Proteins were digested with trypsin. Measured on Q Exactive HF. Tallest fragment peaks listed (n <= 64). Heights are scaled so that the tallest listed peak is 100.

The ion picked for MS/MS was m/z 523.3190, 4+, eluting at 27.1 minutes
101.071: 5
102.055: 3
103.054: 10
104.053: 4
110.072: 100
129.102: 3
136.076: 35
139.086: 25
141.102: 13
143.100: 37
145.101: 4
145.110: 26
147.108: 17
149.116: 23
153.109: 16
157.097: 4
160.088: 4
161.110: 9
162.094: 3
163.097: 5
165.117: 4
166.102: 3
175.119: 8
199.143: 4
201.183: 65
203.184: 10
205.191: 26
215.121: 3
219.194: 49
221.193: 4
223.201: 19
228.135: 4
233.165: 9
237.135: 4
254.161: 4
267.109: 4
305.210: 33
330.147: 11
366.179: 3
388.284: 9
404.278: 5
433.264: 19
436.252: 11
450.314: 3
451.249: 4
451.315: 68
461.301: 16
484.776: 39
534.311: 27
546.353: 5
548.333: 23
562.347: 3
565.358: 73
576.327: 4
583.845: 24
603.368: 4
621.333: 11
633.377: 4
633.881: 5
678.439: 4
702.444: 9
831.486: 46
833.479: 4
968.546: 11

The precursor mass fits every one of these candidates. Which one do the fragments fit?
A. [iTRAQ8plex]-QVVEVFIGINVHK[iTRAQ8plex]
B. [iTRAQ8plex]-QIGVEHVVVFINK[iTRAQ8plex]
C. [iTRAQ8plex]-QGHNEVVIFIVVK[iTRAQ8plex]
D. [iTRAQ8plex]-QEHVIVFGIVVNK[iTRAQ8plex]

B, [iTRAQ8plex]-QIGVEHVVVFINK[iTRAQ8plex]. How many b and y ions match? 2 for A, 13 for B, 2 for C and 3 for D.

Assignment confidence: very high
What each peak is: 451.315 y1 +K[iTRAQ8plex] | 565.358 y2 +N | 678.439 y3 +I | 433.264 b1 +[iTRAQ8plex]-Q | 546.353 b2 +I | 603.368 b3 +G | 702.444 b4 +V | 831.486 b5 +E | 968.546 b6 +H | 484.776 b6²⁺ | 534.311 b7²⁺ +V | 583.845 b8²⁺ +V | 633.377 b9²⁺ +V | 548.333 y2-NH3 | 129.102 GV-CO internal | 157.097 GV internal | 199.143 VV internal | 228.135 IN internal | 237.135 HV internal | 267.109 EH internal | 101.071 immonium Q | 102.055 immonium E | 110.072 immonium H | 305.210 tag ion | 633.881 b9²⁺+i